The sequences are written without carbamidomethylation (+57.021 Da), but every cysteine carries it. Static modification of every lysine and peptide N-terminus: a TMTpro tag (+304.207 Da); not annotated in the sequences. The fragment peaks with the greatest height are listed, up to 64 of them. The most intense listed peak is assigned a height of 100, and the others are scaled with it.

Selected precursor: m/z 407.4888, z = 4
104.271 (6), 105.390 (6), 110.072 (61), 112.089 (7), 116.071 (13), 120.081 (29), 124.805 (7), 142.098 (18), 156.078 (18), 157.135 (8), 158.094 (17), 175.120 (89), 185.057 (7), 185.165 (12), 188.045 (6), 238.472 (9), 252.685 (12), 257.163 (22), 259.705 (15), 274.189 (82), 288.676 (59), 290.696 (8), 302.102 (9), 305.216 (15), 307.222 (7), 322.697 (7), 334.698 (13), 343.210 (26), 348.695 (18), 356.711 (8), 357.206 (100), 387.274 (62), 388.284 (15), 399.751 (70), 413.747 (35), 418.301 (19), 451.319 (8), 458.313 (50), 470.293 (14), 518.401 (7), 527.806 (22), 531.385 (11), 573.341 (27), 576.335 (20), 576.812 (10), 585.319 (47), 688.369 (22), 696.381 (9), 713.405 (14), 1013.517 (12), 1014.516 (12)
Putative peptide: RDHIIDDALVR
Assignment confidence: 0.99
Mods: only the fixed ones
Chemical formula: C64[13C]7H120N20[15N]2O21
Calculated mass: 1625.9174 Da
Matched intensity: 68%
Bond coverage: 9 of 10
Species: Mus musculus
Precursor neutral mass: 1625.926 Da
Assignments: 357.206 is b3²⁺ | 175.120 is y1 | 274.189 is y2 | 387.274 is y3 | 110.072 is imm. H | 288.676 is b2²⁺ | 458.313 is y4 | 585.319 is b7²⁺ | 413.747 is b4²⁺ | 573.341 is y5 | 527.806 is b6²⁺ | 257.163 is y2-NH3 | 688.369 is y6 | 576.335 is b2 | 348.695 is b3-NH3²⁺ | 158.094 is y1-NH3 | 305.216 is intact tag | 470.293 is b5²⁺ | 713.405 is b3 | 576.812 is b7-NH3²⁺ | 696.381 is b3-NH3 | 302.102 is int DDA | 238.472 is b3³⁺ | 112.089 is imm. R-NH3

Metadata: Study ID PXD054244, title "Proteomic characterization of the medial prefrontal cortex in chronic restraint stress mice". The biological material was derived from Mus musculus. Conditions of this sample: material: medial prefrontal cortex. Digested with trypsin. Instrument of acquisition: Orbitrap Fusion Lumos.